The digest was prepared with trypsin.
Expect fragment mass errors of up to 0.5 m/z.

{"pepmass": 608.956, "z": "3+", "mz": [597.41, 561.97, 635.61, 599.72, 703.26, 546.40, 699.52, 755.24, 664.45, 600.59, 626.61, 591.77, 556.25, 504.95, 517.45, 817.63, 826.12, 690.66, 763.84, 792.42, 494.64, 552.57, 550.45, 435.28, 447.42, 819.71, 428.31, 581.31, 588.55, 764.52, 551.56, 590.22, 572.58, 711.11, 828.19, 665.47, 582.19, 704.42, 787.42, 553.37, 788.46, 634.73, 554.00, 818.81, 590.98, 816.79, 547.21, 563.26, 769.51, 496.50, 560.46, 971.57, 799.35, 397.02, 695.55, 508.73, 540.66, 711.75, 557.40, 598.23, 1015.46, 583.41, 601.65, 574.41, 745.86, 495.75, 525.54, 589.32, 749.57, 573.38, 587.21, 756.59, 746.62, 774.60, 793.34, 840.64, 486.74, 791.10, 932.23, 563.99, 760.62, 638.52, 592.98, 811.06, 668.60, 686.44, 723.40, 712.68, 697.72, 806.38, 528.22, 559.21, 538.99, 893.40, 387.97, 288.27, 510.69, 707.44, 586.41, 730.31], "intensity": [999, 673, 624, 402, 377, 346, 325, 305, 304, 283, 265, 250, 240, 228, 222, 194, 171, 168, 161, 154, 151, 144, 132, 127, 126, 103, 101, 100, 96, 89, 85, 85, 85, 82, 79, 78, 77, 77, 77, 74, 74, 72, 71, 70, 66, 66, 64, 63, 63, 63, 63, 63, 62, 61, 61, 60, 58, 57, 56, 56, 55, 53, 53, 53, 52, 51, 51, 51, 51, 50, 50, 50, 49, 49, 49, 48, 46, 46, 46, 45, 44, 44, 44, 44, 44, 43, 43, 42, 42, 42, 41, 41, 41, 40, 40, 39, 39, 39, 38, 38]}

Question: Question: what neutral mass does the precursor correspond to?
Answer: From (m/z − 1.00728) × 3 we get 1823.846 Da.

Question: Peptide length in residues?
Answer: Its length is 15 residues.

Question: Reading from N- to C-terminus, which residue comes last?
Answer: R, that is, arginine.

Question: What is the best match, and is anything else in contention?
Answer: GLQEQFNDTQNDFIR
Estimated confidence: very strong, 99%

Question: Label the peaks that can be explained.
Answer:
| m/z | ion |
|---|---|
| 561.97 | y9^2+ |
| 635.61 | y10^2+ |
| 703.26 | b6 |
| 699.52 | y11^2+ |
| 664.45 | y5 |
| 556.25 | b5 |
| 504.95 | y8^2+ |
| 517.45 | b9^2+ |
| 826.12 | b14^2+ |
| 763.84 | y12^2+ |
| 792.42 | y6 |
| 550.45 | y4 |
| 435.28 | y3 |
| 447.42 | y7^2+ |
| 428.31 | b4 |
| 581.31 | b10^2+ |
| 665.47 | y5 M+1 |
| 704.42 | b6 M+1 |
| 557.40 | b5 M+1 |
| 793.34 | y6 M+1 |
| 893.40 | y7 |
| 288.27 | y2 |

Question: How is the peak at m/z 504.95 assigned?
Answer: m/z 504.95 is due to y8^2+, that is, the last 8 residues (DTQNDFIR), charge 2+.

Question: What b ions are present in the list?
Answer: b4, b5, b6, b9, b10 and b14.

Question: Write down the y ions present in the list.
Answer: y2, y3, y4, y5, y6, y7, y8, y9, y10, y11 and y12.